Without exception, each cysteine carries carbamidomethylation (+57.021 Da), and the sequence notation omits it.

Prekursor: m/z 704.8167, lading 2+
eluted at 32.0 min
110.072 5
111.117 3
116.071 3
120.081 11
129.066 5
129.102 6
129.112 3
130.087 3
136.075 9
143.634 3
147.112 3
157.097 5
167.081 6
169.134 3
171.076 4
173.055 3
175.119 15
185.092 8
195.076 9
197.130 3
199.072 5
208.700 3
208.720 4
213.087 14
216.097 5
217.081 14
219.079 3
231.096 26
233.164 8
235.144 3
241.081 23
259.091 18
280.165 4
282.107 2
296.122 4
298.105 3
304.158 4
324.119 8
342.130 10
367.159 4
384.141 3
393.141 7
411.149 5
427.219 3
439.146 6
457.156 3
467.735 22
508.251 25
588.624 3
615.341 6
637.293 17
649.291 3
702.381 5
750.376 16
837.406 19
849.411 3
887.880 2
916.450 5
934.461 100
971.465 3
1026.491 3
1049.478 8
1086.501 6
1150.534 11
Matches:
#1 EETDPSLEGFER (high, 99%)
Mods: none
Precursor error: +2.4 ppm
Explained intensity: 70%
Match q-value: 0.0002
Measured neutral mass: 1407.619 Da
Marked peaks: 175.119 (y1) | 304.158 (y2) | 508.251 (y4) | 637.293 (y5) | 750.376 (y6) | 837.406 (y7) | 934.461 (y8) | 467.735 (y8(2+)) | 1049.478 (y9) | 1150.534 (y10) | 259.091 (b2) | 916.450 (y8-H2O) | 241.081 (b2-H2O) | 342.130 (b3-H2O) | 457.156 (b4-H2O) | 231.096 (a2) | 157.097 (PS-CO internal) | 167.081 (PS-H2O internal) | 185.092 (PS internal) | 199.072 (TD-H2O internal) | 213.087 (DP internal) | 217.081 (TD internal) | 427.219 (PSLE internal) | 120.081 (imm F) | 129.112 (imm R)

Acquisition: Proteins were subjected to digestion with trypsin. These are HCD spectra acquired on Q Exactive.